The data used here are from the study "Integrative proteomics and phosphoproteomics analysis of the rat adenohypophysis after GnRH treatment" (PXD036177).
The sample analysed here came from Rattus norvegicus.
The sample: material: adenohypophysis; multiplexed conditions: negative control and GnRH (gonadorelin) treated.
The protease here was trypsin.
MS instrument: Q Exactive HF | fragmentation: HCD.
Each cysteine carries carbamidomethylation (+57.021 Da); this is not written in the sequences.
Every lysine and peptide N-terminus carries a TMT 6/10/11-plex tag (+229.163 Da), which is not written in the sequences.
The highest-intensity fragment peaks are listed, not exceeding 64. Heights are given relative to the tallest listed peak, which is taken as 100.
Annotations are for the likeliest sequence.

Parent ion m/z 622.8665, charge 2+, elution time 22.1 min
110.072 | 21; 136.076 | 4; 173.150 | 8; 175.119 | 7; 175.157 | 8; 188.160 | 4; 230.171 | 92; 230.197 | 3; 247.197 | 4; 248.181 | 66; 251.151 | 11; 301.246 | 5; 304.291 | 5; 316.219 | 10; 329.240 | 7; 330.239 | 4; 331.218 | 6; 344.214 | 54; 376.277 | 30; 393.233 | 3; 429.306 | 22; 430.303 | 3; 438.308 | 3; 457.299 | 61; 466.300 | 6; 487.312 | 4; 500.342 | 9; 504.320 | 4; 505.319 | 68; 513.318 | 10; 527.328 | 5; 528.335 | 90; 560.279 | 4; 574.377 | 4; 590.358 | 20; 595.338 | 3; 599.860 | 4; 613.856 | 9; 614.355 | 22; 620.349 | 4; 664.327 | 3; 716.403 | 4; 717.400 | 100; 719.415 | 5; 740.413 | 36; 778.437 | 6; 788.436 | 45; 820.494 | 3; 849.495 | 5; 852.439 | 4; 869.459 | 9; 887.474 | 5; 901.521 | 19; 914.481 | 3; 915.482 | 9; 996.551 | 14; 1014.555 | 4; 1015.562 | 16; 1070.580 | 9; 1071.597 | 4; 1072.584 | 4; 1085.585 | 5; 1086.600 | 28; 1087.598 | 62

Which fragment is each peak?
376.277: y1 +K; 505.319: y2 +E; 620.349: y3 +D; 717.400: y4 +P; 788.436: y5 +A; 901.521: y6 +L; 344.214: b1 +N; 457.299: b2 +L; 528.335: b3 +A; 740.413: b5 +PD; 869.459: b6 +E; 487.312: y2-H2O; 852.439: b6-NH3; 316.219: a1; 429.306: a2; 500.342: a3; 613.856: precursor-H2O++; 614.355: precursor-NH3++; 230.171: tag ion

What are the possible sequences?
NLAPDEK (0.99)

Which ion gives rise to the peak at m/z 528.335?
Assignment for m/z 528.335: b3, i.e. the first 3 residues (NLA), charge 1+.